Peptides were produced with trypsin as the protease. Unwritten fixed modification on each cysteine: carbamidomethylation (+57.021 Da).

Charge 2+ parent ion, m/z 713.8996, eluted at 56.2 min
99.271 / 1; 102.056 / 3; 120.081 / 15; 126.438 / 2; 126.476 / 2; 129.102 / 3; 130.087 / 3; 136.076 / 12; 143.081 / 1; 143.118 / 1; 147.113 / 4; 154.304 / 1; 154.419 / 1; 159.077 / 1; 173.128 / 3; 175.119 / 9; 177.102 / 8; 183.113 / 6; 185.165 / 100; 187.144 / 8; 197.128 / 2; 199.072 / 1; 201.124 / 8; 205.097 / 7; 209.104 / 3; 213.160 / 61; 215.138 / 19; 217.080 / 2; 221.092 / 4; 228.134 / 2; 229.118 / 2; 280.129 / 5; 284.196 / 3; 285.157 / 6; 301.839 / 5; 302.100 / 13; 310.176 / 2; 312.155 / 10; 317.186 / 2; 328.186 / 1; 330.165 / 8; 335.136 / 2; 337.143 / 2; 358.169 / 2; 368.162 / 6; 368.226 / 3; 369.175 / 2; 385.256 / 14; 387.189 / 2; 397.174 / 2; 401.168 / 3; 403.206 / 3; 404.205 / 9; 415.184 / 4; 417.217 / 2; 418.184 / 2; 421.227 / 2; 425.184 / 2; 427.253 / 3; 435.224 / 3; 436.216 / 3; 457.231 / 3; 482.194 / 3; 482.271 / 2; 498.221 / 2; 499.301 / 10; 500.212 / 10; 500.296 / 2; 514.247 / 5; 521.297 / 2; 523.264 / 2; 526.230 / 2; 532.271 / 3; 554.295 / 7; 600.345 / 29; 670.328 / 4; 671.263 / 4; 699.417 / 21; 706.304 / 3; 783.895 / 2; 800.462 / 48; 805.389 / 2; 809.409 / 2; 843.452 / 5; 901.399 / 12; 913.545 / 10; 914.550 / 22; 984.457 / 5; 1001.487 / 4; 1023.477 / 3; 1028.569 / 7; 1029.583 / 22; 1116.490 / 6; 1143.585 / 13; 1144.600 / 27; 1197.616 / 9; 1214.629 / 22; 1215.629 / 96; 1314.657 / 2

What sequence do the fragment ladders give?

Precursor m/z 713.8996, charge 2+, neutral mass 1425.785 Da.

y ladder, starting at 19.018 for water plus a proton, read from the C-terminus:
y1 175.119: +156.101 = R
y3 385.256: +210.137 = tentatively L/I + P, order unknown
y4 499.301: +114.045 = N
y5 600.345: +101.044 = T
y6 699.417: +99.072 = V
y7 800.462: +101.045 = T
y8 913.545: +113.083 = L/I
y9 1028.569: +115.024 = D
y10 1143.585: +115.016 = D
y11 1214.629: +71.044 = A
From: last y ion; to: whole peptide (MH+); difference: 212.16 = tentatively L/I + V, order unknown

b fragments, read from the N-terminus, starting with one proton (1.007):
b2 213.160: +212.153 = tentatively L/I + V, order unknown
b3 284.196: +71.036 = A
b5 514.247: +230.051 = maybe D + D

Combined: {212.153}ADDLTVTN{210.137}R. These steps give only the mass of each gap. Each L may be isoleucine.

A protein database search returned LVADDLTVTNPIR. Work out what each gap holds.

Gap 212.153 -> LV (212.152)
Gap 210.137 -> PI (210.137)
Total: 1425.783 Da calculated, 1425.785 Da from the precursor.

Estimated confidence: firm, 99%
Peak identities:
| m/z | ion |
|---|---|
| 173.128 | TV-CO internal |
| 175.119 | y1 |
| 183.113 | TV-H2O internal |
| 185.165 | a2 |
| 187.144 | LT-CO internal |
| 197.128 | LT-H2O internal |
| 201.124 | TV internal |
| 213.160 | b2 |
| 215.138 | LT internal |
| 229.118 | DL internal |
| 284.196 | b3 |
| 302.100 | ADD internal |
| 312.155 | DLT-H2O internal |
| 330.165 | DLT internal |
| 368.226 | y3-NH3 |
| 385.256 | y3 |
| 401.168 | VADD internal |
| 415.184 | ADDL internal |
| 482.271 | y4-NH3 |
| 499.301 | y4 |
| 514.247 | b5 |
| 600.345 | y5 |
| 699.417 | y6 |
| 800.462 | y7 |
| 913.545 | y8 |
| 1028.569 | y9 |
| 1143.585 | y10 |
| 1197.616 | y11-NH3 |
| 1214.629 | y11 |